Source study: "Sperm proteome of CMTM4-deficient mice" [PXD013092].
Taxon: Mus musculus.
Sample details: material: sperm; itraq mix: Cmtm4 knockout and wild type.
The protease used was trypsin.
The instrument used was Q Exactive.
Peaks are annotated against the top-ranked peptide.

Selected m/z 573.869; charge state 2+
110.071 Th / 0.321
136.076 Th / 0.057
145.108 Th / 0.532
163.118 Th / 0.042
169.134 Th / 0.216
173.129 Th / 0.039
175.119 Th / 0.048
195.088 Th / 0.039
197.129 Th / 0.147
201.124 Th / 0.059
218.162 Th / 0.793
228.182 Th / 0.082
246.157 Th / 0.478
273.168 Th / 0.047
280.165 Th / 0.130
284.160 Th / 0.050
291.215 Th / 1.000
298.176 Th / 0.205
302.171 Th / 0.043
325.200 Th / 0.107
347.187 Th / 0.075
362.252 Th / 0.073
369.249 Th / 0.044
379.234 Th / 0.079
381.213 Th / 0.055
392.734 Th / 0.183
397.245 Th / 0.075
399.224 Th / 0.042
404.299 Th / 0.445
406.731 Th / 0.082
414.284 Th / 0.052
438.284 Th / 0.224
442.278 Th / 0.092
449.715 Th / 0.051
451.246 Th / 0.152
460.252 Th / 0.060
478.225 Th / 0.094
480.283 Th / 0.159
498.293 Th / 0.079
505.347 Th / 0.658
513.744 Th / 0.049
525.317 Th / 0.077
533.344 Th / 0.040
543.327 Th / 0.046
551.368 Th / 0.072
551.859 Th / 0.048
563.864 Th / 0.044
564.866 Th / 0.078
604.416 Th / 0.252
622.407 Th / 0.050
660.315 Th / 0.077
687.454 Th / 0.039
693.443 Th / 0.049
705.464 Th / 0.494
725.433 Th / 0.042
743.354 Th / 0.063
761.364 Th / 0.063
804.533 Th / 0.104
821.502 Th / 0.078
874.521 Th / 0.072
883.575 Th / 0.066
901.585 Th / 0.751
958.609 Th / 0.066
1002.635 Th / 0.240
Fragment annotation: 145.108: cleaved tag, 169.134: int PV-CO, 173.129: int VT-CO, 197.129: int PV, 201.124: int VT, 218.162: a1, 246.157: b1, 280.165: int PVT-H2O, 284.160: int TVT-H2O, 291.215: y1, 298.176: int PVT, 302.171: int TVT, 325.200: b2-H2O, 397.245: int PVTV, 404.299: y2, 414.284: a3, 442.278: b3, 498.293: int PVTVT, 505.347: y3, 525.317: b4-H2O, 543.327: b4, 564.866: p-H2O++, 604.416: y4, 687.454: y5-H2O, 705.464: y5, 725.433: b6-H2O, 804.533: y6, 883.575: y7-H2O, 901.585: y7
Sequences that fit: {"[iTRAQ4plex]-TPVTVTLK[iTRAQ4plex]": 0.99}
PTMs: an iTRAQ 4-plex tag on the N-terminus and an iTRAQ 4-plex tag on K8; Share of listed intensity explained: 70%; Bond coverage: 7 of 7; Species: Mus musculus; Observed mass: 1145.723 Da